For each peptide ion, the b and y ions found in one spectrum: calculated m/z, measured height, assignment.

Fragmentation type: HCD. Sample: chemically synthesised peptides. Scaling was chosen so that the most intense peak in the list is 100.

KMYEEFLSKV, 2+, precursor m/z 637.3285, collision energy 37
[118.086,7.69%] y1
[246.181,100.00%] y2
[260.143,30.77%] b2
[333.213,76.90%] y3
[423.206,30.77%] b3
[446.297,30.77%] y4
[552.249,15.39%] b4
[593.366,23.08%] y5
[681.291,46.15%] b5
[722.408,15.39%] y6
[828.360,53.85%] b6
[851.451,15.39%] y7
[941.444,23.08%] b7
[1014.514,38.45%] y8
[1028.476,15.39%] b8
[1145.555,23.08%] y9

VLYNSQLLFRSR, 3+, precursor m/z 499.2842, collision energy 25
[213.160,10.00%] b2
[503.793,4.00%] y8²⁺
[560.815,15.00%] y9²⁺
[617.851,1.00%] b10²⁺
[642.346,100.00%] y10²⁺
[698.888,21.00%] y11²⁺

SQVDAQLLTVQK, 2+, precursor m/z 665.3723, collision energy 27
[147.113,6.00%] y1
[216.098,100.00%] b2
[275.171,8.00%] y2
[315.166,15.00%] b3
[374.240,9.00%] y3
[430.193,5.00%] b4
[475.287,27.00%] y4
[501.230,4.00%] b5
[557.827,2.00%] y10²⁺
[588.372,13.00%] y5
[629.289,3.00%] b6
[701.456,13.00%] y6
[742.373,4.00%] b7
[829.514,10.00%] y7
[855.457,2.00%] b8
[900.551,12.00%] y8
[1015.578,34.01%] y9
[1114.647,35.01%] y10

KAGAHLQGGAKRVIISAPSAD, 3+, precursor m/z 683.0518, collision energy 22
[134.045,5.00%] y1
[205.082,13.00%] y2
[292.114,2.00%] y3
[353.703,1.00%] b7²⁺
[389.167,58.98%] y4
[460.204,5.00%] y5
[547.236,4.00%] y6
[660.320,2.00%] y7
[671.378,2.00%] y14²⁺
[694.418,7.00%] b14²⁺
[750.960,18.01%] b15²⁺
[791.949,1.00%] y16²⁺
[794.476,7.00%] b16²⁺
[829.994,100.00%] b17²⁺
[860.479,1.00%] y17²⁺
[878.521,1.00%] b18²⁺
[922.037,17.00%] b19²⁺
[924.508,3.00%] y19²⁺
[957.555,6.00%] b20²⁺
[960.026,9.00%] y20²⁺

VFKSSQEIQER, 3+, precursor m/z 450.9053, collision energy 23
[175.119,3.00%] y1
[216.614,2.00%] y3²⁺
[247.144,8.00%] b2
[273.156,5.00%] y4²⁺
[304.162,7.00%] y2
[339.184,3.00%] b6²⁺
[403.706,12.00%] b7²⁺
[432.220,79.00%] y3
[445.222,28.00%] y7²⁺
[460.248,2.00%] b8²⁺
[524.277,7.00%] b9²⁺
[545.304,23.00%] y4
[552.786,62.99%] y9²⁺
[626.320,100.00%] y10²⁺
[674.347,17.00%] y5
[677.362,4.00%] b6
[806.404,20.00%] b7
[889.437,1.00%] y7
[919.488,1.00%] b8
[976.469,6.00%] y8

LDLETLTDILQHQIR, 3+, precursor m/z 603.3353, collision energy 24
[175.119,2.00%] y1
[229.118,40.99%] b2
[288.203,1.00%] y2
[342.202,13.00%] b3
[397.735,2.00%] y6²⁺
[416.262,3.00%] y3
[454.277,3.00%] y7²⁺
[471.245,8.00%] b4
[511.791,5.00%] y8²⁺
[553.320,6.00%] y4
[562.315,24.00%] y9²⁺
[572.293,3.00%] b5
[618.857,25.00%] y10²⁺
[669.380,96.00%] y11²⁺
[681.379,6.00%] y5
[685.377,1.00%] b6
[733.902,70.02%] y12²⁺
[786.424,1.00%] b7
[790.444,100.00%] y13²⁺
[794.463,6.00%] y6
[847.957,54.98%] y14²⁺
[901.451,1.00%] b8
[907.547,2.00%] y7
[1022.574,3.00%] y8
[1123.622,3.00%] y9

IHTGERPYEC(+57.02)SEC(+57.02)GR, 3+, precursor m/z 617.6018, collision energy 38
[175.119,5.00%] y1
[232.140,3.00%] y2
[251.150,38.99%] b2
[352.198,2.00%] b3
[392.171,12.00%] y3
[521.214,3.00%] y4
[579.221,5.00%] y9²⁺
[608.246,6.00%] y5
[657.272,10.00%] y10²⁺
[721.793,2.00%] y11²⁺
[750.304,37.01%] y12²⁺
[768.276,12.00%] y6
[800.828,100.00%] y13²⁺
[869.357,6.00%] y14²⁺
[897.319,6.00%] y7
[1060.382,4.00%] y8
[1157.435,25.00%] y9

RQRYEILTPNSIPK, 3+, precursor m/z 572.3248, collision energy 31
[147.113,9.61%] y1
[244.166,100.00%] y2
[367.191,3.85%] b5²⁺
[530.799,11.54%] b8²⁺
[636.346,15.38%] b10²⁺
[679.862,82.71%] b11²⁺
[736.404,75.00%] b12²⁺

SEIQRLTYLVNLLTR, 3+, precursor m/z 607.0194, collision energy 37
[175.119,18.99%] y1
[217.082,25.00%] b2
[276.167,15.00%] y2
[307.666,2.00%] b5²⁺
[330.166,1.00%] b3
[364.208,1.00%] b6²⁺
[389.251,33.01%] y3
[414.732,4.00%] b7²⁺
[496.264,4.00%] b8²⁺
[502.335,29.00%] y4
[614.326,15.00%] b5
[616.378,100.00%] y5
[681.417,6.00%] y11²⁺
[715.446,68.99%] y6
[727.410,10.00%] b6
[745.446,24.00%] y12²⁺
[801.988,52.00%] y13²⁺
[866.509,1.00%] y14²⁺
[991.521,50.00%] b8
[1092.641,6.00%] y9
[1104.605,30.00%] b9
[1203.673,3.00%] b10
[1205.725,4.00%] y10
[1317.716,3.00%] b11

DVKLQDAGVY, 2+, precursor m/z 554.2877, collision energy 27
[182.081,100.00%] y1
[215.103,6.00%] b2
[281.150,9.00%] y2
[338.171,2.00%] y3
[350.187,3.00%] b6²⁺
[385.706,4.00%] b7²⁺
[409.208,1.00%] y4
[414.217,5.00%] b8²⁺
[456.282,5.00%] b4
[584.340,11.00%] b5
[699.367,13.00%] b6
[770.404,7.00%] b7
[827.426,72.02%] b8
[893.473,10.00%] y8
[926.494,36.01%] b9